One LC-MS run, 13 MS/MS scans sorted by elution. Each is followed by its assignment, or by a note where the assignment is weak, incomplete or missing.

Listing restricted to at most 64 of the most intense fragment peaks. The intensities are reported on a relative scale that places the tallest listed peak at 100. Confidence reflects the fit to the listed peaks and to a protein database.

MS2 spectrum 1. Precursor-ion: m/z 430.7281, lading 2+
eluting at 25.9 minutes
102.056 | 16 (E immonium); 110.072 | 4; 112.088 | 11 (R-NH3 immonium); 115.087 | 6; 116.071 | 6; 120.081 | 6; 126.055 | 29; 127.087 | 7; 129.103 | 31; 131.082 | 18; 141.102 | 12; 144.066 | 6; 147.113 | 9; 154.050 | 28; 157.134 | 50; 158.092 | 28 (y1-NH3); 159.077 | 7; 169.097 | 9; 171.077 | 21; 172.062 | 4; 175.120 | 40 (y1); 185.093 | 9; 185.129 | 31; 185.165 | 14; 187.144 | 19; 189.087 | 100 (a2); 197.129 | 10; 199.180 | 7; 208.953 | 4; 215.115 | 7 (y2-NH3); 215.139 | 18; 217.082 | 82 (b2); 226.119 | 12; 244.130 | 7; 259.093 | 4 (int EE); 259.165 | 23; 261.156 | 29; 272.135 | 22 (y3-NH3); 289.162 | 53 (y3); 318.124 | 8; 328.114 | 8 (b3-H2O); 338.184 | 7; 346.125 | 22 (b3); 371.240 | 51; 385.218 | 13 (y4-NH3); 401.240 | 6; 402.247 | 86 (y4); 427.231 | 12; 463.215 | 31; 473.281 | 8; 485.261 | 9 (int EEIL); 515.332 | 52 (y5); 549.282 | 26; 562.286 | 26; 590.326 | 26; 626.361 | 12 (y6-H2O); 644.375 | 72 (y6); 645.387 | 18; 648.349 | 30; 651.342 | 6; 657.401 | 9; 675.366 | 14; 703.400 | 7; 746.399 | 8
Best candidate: SEEILGGR
Conf.: 0.99

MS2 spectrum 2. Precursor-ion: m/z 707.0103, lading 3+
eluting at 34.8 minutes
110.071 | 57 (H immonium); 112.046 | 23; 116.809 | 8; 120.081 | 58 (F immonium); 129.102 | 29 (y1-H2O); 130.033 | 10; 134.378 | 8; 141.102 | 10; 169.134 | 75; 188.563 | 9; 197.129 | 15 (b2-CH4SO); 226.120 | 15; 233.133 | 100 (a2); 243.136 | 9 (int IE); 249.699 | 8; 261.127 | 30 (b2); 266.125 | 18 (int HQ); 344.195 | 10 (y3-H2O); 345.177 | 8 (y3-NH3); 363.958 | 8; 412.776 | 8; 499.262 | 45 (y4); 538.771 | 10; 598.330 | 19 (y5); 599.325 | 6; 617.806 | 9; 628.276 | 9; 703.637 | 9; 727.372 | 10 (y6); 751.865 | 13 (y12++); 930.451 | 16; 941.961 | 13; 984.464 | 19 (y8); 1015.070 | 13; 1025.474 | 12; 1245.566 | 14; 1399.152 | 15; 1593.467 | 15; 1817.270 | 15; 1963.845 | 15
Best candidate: M(+15.99)IELNKENFEQEVHQSK
Conf.: 0.90

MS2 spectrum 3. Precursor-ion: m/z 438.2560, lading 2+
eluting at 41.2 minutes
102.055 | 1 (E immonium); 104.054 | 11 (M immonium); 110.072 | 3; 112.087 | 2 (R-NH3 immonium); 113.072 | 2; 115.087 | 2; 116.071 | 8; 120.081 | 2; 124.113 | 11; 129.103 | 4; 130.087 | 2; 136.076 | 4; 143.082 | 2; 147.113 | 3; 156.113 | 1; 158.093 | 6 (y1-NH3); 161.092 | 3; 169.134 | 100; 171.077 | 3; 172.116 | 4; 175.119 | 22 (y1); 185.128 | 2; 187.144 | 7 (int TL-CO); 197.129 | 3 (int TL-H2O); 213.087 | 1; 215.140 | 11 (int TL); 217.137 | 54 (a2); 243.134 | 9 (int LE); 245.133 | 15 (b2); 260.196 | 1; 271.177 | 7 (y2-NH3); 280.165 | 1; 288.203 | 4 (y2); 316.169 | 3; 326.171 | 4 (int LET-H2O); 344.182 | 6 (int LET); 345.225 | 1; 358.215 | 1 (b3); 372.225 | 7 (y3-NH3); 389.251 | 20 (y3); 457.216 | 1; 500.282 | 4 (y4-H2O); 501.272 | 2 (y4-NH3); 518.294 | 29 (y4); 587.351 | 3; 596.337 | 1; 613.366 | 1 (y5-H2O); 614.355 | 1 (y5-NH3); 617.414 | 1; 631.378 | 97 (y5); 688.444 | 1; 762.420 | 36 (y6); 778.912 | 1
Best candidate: LMLETLR
Conf.: 0.99

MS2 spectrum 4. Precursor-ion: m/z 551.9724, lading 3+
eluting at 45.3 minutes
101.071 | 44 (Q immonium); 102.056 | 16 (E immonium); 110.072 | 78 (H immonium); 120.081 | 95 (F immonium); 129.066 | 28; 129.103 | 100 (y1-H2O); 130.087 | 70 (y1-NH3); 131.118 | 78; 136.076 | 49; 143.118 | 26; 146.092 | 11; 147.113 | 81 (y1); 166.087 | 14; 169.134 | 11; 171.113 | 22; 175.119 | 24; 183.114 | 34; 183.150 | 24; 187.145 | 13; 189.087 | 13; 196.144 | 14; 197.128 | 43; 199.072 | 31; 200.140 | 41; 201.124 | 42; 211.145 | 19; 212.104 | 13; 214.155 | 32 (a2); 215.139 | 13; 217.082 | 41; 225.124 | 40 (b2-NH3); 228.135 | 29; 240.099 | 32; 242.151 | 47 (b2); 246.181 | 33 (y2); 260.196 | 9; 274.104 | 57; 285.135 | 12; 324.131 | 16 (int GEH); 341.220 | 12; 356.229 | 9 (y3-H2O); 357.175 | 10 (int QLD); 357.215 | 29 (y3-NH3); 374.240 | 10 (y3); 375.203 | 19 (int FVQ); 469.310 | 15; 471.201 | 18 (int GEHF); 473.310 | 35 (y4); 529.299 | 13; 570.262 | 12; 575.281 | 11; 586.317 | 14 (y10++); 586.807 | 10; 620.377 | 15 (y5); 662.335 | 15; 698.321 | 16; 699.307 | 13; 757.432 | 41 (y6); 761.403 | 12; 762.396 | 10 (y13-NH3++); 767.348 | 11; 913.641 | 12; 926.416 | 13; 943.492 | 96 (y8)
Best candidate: IQQLDIGEHFVQVK
Conf.: 0.99

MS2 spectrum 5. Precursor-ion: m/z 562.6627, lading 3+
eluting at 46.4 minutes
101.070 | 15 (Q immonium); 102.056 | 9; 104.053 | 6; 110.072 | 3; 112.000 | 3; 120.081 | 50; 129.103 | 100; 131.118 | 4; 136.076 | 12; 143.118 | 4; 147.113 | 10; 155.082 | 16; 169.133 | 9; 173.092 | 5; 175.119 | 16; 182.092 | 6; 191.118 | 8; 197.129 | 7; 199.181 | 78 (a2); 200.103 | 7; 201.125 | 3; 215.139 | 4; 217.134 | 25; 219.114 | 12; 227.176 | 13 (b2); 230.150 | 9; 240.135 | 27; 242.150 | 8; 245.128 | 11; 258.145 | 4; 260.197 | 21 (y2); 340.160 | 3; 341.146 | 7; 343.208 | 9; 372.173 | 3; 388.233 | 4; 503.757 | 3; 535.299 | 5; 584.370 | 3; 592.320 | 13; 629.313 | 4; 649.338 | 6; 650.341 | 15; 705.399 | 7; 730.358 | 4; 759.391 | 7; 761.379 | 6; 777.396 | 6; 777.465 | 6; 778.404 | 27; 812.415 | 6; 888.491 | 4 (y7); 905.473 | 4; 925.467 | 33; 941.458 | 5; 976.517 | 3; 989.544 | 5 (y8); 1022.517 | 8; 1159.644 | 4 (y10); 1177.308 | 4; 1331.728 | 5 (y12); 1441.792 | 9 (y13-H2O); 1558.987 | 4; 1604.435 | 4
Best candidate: IIQATGLTKEEIEKL
Conf.: 0.90

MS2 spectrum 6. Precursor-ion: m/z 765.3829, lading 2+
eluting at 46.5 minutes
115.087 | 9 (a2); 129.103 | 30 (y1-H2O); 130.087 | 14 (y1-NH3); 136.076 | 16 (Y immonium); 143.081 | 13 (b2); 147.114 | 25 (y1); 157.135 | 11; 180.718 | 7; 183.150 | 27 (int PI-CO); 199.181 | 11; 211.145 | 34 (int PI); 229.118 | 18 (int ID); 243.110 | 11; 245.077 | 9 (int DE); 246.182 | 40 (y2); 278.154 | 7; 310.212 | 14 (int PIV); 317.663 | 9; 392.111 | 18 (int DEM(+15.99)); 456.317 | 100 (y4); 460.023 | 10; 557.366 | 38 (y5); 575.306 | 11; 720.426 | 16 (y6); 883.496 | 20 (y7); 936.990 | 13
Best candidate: AAIDEM(+15.99)YYTPIVK
Conf.: 0.99

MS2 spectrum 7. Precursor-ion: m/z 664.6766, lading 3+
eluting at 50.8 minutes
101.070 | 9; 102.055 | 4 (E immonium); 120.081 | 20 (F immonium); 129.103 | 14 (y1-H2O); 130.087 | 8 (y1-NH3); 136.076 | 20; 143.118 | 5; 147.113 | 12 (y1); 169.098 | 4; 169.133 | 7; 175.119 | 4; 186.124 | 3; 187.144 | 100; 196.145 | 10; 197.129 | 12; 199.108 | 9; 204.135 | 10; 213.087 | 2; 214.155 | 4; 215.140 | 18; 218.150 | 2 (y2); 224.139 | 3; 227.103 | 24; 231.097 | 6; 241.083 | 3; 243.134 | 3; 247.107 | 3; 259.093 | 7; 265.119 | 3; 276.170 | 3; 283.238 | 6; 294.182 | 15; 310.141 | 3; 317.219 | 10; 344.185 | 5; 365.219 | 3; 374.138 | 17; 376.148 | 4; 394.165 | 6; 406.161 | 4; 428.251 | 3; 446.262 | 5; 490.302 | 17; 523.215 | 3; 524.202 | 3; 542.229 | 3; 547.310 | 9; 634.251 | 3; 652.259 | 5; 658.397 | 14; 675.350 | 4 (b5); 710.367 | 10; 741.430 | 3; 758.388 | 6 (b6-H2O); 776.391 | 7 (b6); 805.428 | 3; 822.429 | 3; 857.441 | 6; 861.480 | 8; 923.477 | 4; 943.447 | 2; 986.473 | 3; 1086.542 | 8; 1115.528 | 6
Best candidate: REIFETLPEM(+15.99)VNDIAAK
Conf.: 0.90
Another precursor seems to contribute: TIEEFYTELGK [z=2] - 204.135 is y2, 215.140 is b2, 317.219 is y3, 446.262 is y4, 547.310 is y5, 710.367 is y6, 857.441 is y7, 1115.528 is y9

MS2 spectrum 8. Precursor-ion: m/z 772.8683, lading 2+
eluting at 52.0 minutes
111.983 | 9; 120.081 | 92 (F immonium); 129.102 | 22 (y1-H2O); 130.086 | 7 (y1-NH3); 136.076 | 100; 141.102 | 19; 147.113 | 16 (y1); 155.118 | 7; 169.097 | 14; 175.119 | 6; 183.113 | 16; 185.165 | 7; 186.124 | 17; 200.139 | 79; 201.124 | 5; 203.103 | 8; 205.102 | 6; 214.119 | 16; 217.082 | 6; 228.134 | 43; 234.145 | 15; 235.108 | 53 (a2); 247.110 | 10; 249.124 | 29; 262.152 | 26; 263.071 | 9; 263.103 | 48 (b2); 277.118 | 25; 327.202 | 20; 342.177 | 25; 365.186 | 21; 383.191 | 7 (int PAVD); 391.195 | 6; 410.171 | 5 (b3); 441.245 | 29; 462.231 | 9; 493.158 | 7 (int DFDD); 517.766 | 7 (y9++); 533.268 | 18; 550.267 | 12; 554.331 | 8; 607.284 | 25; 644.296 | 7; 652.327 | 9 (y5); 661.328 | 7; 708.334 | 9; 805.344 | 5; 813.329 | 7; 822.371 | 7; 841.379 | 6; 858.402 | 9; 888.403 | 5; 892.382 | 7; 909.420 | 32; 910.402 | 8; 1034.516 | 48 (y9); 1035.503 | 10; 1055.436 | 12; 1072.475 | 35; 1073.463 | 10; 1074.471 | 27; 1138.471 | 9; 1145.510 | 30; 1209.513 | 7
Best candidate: DFFTPAVDFDDKK
Conf.: 0.90
Another precursor seems to contribute: NINVLVM(+15.99)DTEVYSNTGGQMSK [z=3] - 228.134 is b2, 234.145 is y2, 342.177 is b3, 365.186 is y3, 441.245 is b4, 550.267 is y5, 554.331 is b5, 607.284 is y6, 708.334 is y7, 1072.475 is y10

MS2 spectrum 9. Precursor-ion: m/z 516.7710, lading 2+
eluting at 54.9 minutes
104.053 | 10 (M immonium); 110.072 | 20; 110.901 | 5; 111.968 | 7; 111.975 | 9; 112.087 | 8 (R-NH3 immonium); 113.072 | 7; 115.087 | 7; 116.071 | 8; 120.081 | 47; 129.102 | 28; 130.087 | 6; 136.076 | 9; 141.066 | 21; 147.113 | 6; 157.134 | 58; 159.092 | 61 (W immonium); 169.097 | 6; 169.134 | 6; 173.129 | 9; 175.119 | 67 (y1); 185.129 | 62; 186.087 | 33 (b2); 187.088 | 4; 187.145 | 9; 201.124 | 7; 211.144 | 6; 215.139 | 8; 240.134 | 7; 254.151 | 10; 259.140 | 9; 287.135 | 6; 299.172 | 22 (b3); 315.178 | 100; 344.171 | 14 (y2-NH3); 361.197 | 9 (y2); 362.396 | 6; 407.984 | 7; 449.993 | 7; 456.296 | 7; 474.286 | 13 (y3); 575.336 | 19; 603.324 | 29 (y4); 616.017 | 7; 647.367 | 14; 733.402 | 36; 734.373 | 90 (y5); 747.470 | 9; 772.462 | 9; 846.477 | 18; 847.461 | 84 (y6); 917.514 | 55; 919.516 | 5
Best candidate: NALMELWR
Conf.: 0.99

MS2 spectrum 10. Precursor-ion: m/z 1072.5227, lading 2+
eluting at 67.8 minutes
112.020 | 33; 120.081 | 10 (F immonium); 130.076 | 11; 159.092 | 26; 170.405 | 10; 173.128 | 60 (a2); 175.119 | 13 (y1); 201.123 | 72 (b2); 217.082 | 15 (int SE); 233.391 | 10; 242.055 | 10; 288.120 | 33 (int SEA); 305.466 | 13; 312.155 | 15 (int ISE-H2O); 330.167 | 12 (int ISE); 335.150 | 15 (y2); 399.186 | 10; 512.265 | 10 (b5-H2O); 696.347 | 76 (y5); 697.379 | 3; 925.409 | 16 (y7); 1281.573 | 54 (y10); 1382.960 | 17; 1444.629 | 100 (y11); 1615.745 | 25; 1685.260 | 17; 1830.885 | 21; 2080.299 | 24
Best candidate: SIISEAVYENLNDTFIC(+57.02)R
Conf.: 0.90

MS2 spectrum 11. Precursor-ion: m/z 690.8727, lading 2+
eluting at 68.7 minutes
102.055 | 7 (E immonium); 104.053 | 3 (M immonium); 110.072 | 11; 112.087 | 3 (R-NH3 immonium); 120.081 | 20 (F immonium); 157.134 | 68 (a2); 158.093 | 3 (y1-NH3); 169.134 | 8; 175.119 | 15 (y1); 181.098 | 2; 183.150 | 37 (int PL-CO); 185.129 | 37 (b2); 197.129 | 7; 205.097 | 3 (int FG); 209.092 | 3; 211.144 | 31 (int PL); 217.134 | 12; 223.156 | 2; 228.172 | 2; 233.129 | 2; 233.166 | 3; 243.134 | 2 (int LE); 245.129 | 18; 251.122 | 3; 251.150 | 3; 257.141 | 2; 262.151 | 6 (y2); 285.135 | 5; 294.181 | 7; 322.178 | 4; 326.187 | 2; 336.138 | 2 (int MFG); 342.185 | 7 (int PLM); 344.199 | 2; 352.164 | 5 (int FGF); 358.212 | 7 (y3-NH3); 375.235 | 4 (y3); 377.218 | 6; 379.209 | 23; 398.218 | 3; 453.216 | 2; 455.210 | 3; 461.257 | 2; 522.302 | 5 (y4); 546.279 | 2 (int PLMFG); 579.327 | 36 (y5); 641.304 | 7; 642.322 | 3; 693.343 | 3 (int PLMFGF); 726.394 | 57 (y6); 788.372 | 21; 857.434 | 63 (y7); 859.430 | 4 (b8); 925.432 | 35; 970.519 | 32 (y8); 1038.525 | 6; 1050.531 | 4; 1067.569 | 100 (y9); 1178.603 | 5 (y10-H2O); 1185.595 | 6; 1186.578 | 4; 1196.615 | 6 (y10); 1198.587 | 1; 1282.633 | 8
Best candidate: ALEPLMFGFISR
Conf.: 0.99

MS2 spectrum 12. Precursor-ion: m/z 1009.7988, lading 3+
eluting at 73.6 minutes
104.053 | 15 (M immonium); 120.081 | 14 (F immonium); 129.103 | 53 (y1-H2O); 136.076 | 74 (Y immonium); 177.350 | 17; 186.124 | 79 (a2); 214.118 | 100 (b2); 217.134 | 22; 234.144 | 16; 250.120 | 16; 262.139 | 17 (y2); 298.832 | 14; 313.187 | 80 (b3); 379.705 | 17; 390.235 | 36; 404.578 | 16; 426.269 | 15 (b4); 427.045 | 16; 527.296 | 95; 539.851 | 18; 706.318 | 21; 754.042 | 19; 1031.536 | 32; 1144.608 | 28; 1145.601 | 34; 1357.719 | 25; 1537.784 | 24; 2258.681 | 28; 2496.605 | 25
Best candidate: NVVLIDSM(+15.99)PTSLSNYYDTPFTEMMDK
Conf.: 0.25
Lower-ranked matches: NVVLIDSMPTSLSNYYDTPFTEM(+15.99)MDK (0.20); NVVLIDSMPTSLSNYYDTPFTEMM(+15.99)DK (0.15); none of these (0.40)

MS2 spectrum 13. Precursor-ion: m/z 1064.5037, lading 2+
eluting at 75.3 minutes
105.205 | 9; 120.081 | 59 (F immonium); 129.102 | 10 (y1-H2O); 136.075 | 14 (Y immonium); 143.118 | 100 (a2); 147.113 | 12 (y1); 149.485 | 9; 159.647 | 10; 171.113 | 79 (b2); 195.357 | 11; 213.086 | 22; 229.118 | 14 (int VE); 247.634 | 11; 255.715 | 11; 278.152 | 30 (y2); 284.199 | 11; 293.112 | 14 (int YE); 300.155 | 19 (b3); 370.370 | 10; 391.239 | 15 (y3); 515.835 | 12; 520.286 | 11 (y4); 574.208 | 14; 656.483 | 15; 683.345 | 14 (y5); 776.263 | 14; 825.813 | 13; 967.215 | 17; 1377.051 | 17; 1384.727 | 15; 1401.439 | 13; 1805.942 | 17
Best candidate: AVETSFTGDYNFLYELMK
Conf.: 0.90

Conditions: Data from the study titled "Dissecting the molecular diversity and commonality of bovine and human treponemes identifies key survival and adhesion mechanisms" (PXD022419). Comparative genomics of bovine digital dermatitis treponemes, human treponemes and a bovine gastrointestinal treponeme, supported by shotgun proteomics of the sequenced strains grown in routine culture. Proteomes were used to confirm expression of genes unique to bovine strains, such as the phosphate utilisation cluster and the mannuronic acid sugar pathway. For digestion, trypsin was used. Data were collected on Q Exactive.